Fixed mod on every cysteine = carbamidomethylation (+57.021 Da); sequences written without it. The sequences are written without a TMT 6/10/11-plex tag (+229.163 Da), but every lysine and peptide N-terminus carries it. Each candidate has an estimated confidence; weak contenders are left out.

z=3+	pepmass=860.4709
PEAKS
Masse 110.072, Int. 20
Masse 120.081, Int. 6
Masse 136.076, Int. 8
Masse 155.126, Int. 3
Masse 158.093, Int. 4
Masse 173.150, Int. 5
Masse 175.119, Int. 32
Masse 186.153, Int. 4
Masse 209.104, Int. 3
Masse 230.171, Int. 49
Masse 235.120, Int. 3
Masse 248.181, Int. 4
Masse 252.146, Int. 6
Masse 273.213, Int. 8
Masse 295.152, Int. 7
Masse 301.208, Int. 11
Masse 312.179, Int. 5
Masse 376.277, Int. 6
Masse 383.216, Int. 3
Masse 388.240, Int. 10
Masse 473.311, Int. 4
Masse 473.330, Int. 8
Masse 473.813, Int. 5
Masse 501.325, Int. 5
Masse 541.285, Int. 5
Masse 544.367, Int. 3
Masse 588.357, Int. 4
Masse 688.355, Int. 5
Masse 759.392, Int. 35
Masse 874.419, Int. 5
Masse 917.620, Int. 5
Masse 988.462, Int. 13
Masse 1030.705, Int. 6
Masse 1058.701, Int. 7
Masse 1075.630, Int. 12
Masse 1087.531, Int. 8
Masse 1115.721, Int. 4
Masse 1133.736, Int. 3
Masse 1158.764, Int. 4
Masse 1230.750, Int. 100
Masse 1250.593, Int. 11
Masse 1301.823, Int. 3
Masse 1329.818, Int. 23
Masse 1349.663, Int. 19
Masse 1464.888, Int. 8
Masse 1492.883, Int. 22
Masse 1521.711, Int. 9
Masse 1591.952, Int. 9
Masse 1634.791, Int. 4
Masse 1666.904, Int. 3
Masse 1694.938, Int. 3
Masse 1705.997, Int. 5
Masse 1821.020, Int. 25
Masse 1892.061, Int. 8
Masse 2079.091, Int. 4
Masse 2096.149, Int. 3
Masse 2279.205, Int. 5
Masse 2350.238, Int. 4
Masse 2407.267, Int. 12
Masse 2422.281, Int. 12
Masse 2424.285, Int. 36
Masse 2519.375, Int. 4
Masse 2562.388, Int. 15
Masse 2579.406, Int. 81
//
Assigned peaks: 175.119 = y1 +R | 312.179 = y2 +H | 383.216 = y3 +A | 541.285 = y5 +GT | 688.355 = y6 +F | 759.392 = y7 +A | 874.419 = y8 +D | 988.462 = y9 +N | 1087.531 = y10 +V | 1250.593 = y11 +Y | 1349.663 = y12 +V | 1521.711 = y14 +GD | 1634.791 = y15 +L | 2079.091 = y17 +SK | 2279.205 = y19 +SL | 301.208 = b1 +A | 388.240 = b2 +S | 501.325 = b3 +L | 588.357 = b4 +S | 473.311 = b5^2 +K | 1058.701 = b6 +L | 1115.721 = b7 +G | 1230.750 = b8 +D | 1329.818 = b9 +V | 1492.883 = b10 +Y | 1591.952 = b11 +V | 1705.997 = b12 +N | 1821.020 = b13 +D | 1892.061 = b14 +A | 2096.149 = b16 +FG | 158.093 = y1-17 | 295.152 = y2-17 | 273.213 = a1 | 473.330 = a3 | 1030.705 = a6 | 1301.823 = a9 | 1464.888 = a10 | 2579.406 = precursor | 209.104 = AH internal | 110.072 = immonium H | 120.081 = immonium F | 136.076 = immonium Y | 230.171 = tag ion | 473.813 = b5^2 M+1
ID: ASLSKLGDVYVNDAFGTAHR
ID confidence: 0.99
Formula: C109[13C]8H185N29[15N]2O34
Calculated monoisotopic mass: 2578.3909 Da
Bond coverage: 19 of 19
Measured neutral mass: 2578.391 Da
Residues the ladder does not order: none

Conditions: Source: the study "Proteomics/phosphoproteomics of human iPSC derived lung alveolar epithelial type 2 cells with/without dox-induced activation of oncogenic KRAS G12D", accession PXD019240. The biological material was derived from Homo sapiens. Sample conditions: strain: iPSC line with NKX2-1 GFP and SFTPC tdTomato reporters; material: iPSC-derived alveolar epithelial type 2 cells; genotype: doxycycline-inducible KRAS G12D in AAVS1; extract: whole proteome; tmt mix: doxycycline vs vehicle. The digestion used trypsin. Source instrument: Q Exactive HF-X. Fragment peaks have been charge-reduced to 1+ wherever their charge could be determined.